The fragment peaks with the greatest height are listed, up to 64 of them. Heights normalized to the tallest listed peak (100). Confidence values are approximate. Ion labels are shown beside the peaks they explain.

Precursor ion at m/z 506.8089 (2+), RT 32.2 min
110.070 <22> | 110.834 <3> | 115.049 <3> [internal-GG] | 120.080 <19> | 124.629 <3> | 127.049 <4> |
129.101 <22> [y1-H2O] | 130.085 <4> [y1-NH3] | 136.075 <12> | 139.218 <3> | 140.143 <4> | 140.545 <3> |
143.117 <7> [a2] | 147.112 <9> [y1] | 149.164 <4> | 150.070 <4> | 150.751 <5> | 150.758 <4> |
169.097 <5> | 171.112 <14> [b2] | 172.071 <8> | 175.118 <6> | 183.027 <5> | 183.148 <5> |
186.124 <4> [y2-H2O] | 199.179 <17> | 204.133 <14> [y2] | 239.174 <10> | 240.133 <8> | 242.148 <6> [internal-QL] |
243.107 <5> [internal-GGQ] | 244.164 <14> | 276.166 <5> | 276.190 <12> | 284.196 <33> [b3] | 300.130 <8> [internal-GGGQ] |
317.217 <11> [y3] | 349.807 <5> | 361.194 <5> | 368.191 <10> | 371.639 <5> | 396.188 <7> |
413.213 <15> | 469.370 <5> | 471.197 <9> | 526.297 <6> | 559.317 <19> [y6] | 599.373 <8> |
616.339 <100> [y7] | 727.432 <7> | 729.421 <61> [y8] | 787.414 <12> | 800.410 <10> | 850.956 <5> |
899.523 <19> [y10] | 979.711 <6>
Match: LGILGGGQLGK
Estimated probability: 99%
PTMs: none
Formula: C45H81N13O13
Theoretical neutral mass: 1011.6077 Da
Explained intensity: 53%
From protein: N5-carboxyaminoimidazole ribonucleotide synthase (purK, A5FMW2)
Species: Flavobacterium johnsoniae
Likely also present: GNLQLELPK [z=2] - 172.071 b2; 244.164 y2; 413.213 b4; 526.297 b5; 599.373 y5; 727.432 y6

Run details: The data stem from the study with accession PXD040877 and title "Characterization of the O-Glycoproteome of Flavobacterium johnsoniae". Organism: Flavobacterium johnsoniae UW101. The peptides result from digestion with trypsin. Spectrometer: Orbitrap Fusion Lumos.